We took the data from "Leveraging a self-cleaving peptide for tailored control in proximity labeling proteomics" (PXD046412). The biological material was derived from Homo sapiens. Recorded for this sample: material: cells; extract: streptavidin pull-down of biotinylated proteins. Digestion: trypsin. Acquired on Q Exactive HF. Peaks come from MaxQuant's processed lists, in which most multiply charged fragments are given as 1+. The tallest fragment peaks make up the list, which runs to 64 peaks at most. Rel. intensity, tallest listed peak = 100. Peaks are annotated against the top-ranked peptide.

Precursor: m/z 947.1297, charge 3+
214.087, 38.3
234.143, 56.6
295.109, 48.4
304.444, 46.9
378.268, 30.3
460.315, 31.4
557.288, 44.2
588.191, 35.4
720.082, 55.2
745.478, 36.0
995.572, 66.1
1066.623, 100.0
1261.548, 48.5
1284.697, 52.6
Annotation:
* 234.143 = y2 +SK
* 460.315 = y4 +IL
* 745.478 = y7 +ATI
* 995.572 = y9 +SY
* 1066.623 = y10 +A
* 1284.697 = y12 +AF
* 557.288 = b5
* 1261.548 = b11
* 295.109 = int FM[+15.9949]
Sequences that fit:
* VDLTQVM[+15.9949]DDEVFM[+15.9949]AFASYATIILSK	0.90
Molecular formula: C127H199N27O42S2 | Calculated mass: 2838.3707 Da | Error: -1.2 ppm | Explained intensity: 70% | Organism: Homo sapiens | Precursor neutral mass: 2838.367 Da | Order taken from the database: V1-Q5, V6-V11, F12-M13, A14-F15, S17-Y18, A19-I21, S24-K25